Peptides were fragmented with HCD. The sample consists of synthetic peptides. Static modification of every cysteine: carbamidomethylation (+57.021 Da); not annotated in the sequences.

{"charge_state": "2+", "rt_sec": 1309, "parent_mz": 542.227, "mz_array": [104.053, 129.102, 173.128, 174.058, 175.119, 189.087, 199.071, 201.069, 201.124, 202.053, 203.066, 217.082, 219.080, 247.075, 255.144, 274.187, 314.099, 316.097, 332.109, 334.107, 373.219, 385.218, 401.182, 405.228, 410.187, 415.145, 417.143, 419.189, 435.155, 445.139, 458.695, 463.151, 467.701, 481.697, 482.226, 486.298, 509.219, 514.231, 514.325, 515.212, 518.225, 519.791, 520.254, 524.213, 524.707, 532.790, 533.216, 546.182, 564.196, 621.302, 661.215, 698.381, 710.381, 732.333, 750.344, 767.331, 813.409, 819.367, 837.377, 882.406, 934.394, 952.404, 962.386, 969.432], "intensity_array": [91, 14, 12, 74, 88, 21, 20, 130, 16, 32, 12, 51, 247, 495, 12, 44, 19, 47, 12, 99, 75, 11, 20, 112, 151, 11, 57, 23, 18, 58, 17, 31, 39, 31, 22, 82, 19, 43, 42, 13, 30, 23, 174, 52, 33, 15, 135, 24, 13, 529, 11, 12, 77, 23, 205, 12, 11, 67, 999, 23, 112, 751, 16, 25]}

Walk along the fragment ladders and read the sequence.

Taking the precursor at m/z 542.227 with its charge of 2+, we get a neutral mass of 1082.439 Da.

y ladder from the C-terminus, baseline water + proton = 19.018:
y1 175.119: +156.101 = R
y2 274.187: +99.068 = V
y3 405.228: +131.041 = M
y4 520.254: +115.026 = D
y5 621.302: +101.048 = T
y6 750.344: +129.042 = E
y7 837.377: +87.033 = S
y8 952.404: +115.027 = D
End of the y ladder to MH+: 131.04 = M

Reading the b ions from the N-terminus, with a proton (1.007) as the start:
b2 247.075: +246.068 = perhaps D + M (order unknown)
b3 334.107: +87.032 = S
b4 463.151: +129.044 = E
b5 564.196: +101.045 = T

MDSETDMVR, calculated mass 1082.437 Da, is the peptide that was matched.

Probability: 99%
Peak labels: 837.377 -> y7+, 952.404 -> y8+, 621.302 -> y5+, 247.075 -> b2+, 219.080 -> a2+, 750.344 -> y6+, 520.254 -> y4+, 410.187 -> y7-H2O++, 533.216 -> precursor-H2O++, 934.394 -> y8-H2O+, 405.228 -> y3+, 334.107 -> b3+, 104.053 -> imm M, 175.119 -> y1+, 819.367 -> y7-H2O+, 445.139 -> b4-H2O+, 217.082 -> internal-SE, 316.097 -> b3-H2O+, 274.187 -> y2+, 467.701 -> y8-H2O++, 463.151 -> b4+, 546.182 -> b5-H2O+, 419.189 -> y7++, 732.333 -> y6-H2O+, 189.087 -> internal-SE-CO, 199.071 -> internal-SE-H2O, 314.099 -> internal-DSE-H2O, 435.155 -> a4+, 564.196 -> b5+, 332.109 -> internal-DSE, 203.066 -> internal-DS, 661.215 -> b6-H2O+
Likely interfering peptide: LRDLPDTPR, 2+, precursor 541.80. Ions: 373.219 -> y3+, 385.218 -> b3+, 698.381 -> y6+, 710.381 -> b6+, 813.409 -> y7+